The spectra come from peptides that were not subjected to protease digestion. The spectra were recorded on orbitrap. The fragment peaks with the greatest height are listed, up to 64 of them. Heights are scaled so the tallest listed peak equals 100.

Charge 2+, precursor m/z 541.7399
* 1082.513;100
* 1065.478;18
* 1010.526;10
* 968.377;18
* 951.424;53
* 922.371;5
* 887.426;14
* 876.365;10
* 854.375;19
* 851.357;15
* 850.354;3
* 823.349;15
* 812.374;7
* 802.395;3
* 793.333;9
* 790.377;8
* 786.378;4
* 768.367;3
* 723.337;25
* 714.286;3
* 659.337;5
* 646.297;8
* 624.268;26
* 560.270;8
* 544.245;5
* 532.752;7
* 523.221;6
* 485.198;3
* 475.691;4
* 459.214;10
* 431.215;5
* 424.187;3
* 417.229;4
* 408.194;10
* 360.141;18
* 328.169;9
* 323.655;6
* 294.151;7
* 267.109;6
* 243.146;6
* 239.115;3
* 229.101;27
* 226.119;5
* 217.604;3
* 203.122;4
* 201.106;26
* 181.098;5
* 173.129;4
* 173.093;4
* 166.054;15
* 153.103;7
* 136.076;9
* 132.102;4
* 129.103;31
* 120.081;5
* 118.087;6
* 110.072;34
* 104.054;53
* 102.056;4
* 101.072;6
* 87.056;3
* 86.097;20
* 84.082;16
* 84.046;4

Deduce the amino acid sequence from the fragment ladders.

A neutral mass of 1081.465 Da follows from the precursor at m/z 541.7399 with charge 2+.

Starting from water plus a proton (19.018), the y series reads from the C-terminus:
y1 166.054: +147.036 = M(+15.99)
y2 294.151: +128.097 = K
y3 408.194: +114.043 = N
y4 523.221: +115.027 = D
y5 624.268: +101.047 = T
y6 723.337: +99.069 = V
y7 854.375: +131.038 = M
y8 951.424: +97.049 = P
MH+ minus the last y ion: 131.05 = M

b series (read from the N-terminus; start 1.007, a proton):
b2 229.101: +228.094 = a gap that may be D + L/I, or E + V, or M + P, or N + N (this step gives no order)
b3 360.141: +131.040 = M
b4 459.214: +99.073 = V

Calculated mass 1081.461 Da; matched peptide MPMVTDNKM[+15.9949].

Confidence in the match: high
Peak labels: 951.42 = y8+, 104.05 = Imm-M, 229.10 = b2+, 201.11 = a2+, 624.27 = y5+, 723.34 = y6+, 854.38 = y7+, 360.14 = b3+, 84.08 = Imm-K-NH3, 166.05 = y1+, 887.43 = y8-CH4SO+, 459.21 = b4+, 408.19 = y3+, 328.17 = internal-PMV, 560.27 = y5-CH4SO+, 790.38 = y7-CH4SO+, 294.15 = y2+, 523.22 = y4+, 544.25 = internal-PMVTD, 431.22 = a4+, 659.34 = y6-CH4SO+, 102.06 = y1-CH4SO+, 87.06 = Imm-N